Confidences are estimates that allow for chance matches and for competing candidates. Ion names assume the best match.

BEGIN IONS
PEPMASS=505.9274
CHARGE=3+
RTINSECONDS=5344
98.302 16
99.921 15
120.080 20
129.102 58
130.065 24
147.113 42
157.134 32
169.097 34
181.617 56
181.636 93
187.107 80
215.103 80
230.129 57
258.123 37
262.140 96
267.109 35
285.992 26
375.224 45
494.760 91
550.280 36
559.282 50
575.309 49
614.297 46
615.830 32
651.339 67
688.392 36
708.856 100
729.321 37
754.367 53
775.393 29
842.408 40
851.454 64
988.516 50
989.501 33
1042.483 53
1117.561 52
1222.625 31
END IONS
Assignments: 147.113 = y1 +K | 262.140 = y2 +D | 375.224 = y3 +I | 575.309 = y5 +AE | 688.392 = y6 +I | 851.454 = y7 +Y | 988.516 = y8 +H | 494.760 = y8^2 | 1117.561 = y9 +E | 559.282 = y9^2 | 615.830 = y10^2 +I | 651.339 = y11^2 +A | 708.856 = y12^2 +D | 215.103 = b2 +VD | 129.102 = y1-H2O | 550.280 = y9-H2O^2 | 187.107 = a2 | 267.109 = int EH
First choice: VDAIEHYIAEIDK
Match confidence: 0.99
Alternative assignments: none found
Error: -0.9 ppm; Intensity explained: 59%; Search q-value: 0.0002; Precursor neutral mass: 1514.760 Da; Residues the ladder does not order: A9-E10

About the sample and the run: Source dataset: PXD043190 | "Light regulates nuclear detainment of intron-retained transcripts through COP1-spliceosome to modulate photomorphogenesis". In terms of species, the sample is from Arabidopsis thaliana. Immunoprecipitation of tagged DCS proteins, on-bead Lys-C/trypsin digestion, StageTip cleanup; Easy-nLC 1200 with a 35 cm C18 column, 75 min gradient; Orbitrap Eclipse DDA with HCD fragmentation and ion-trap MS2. Experimental condition: genotype: DCS3 overexpression (HA tag); treatment: immunoprecipitation bait DCS3 (HA tag). The protease here was trypsin. Acquired with HCD fragmentation.